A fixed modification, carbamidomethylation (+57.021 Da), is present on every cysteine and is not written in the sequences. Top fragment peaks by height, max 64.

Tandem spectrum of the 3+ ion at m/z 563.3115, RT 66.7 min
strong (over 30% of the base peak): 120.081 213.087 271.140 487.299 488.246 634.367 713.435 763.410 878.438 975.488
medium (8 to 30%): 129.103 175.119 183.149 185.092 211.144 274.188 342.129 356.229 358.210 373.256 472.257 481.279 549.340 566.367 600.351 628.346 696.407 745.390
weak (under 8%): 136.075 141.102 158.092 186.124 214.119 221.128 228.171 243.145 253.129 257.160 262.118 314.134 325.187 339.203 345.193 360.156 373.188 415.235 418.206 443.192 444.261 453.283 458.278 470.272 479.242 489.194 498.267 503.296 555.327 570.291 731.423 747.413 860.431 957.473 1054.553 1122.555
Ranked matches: {"LK(gg)PLFPDEFNVVR": "99%"}
PTMs: a diglycine remnant of ubiquitin on K2
Mass error: +2.0 ppm
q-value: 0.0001
Organism: Mus musculus
Assignments: 120.08 -> imm F, 158.09 -> y1-NH3, 175.12 -> y1, 183.15 -> int. PL-CO, 185.09 -> int. PD-CO, 186.12 -> int. NV-CO, 211.14 -> int. PL, 213.09 -> int. PD, 214.12 -> int. NV, 257.16 -> y2-NH3, 262.12 -> int. FN, 274.19 -> y2, 339.20 -> b2-NH3, 342.13 -> int. PDE, 356.23 -> b2, 358.21 -> int. PLF, 360.16 -> int. FPD, 373.26 -> y3, 453.28 -> b3, 470.27 -> y4-NH3, 479.24 -> y8-H2O 2+, 487.30 -> y4, 488.25 -> y8 2+, 549.34 -> b4-NH3, 566.37 -> b4, 570.29 -> int. PLFPD, 600.35 -> int. K(gg)PLF, 634.37 -> y5, 696.41 -> b5-NH3, 713.44 -> b5, 763.41 -> y6, 860.43 -> y7-H2O, 878.44 -> y7, 957.47 -> y8-H2O, 975.49 -> y8, 1054.55 -> b8, 1122.56 -> y9

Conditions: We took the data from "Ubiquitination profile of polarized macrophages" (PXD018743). The biological source of the sample is Mus musculus. Experimental condition: material: macrophages; treatment: lipopolysaccharide; extract: K-ε-GG ubiquitin remnant peptide enrichment. Enzymatic digestion was performed using trypsin. Measured on Q Exactive (HCD).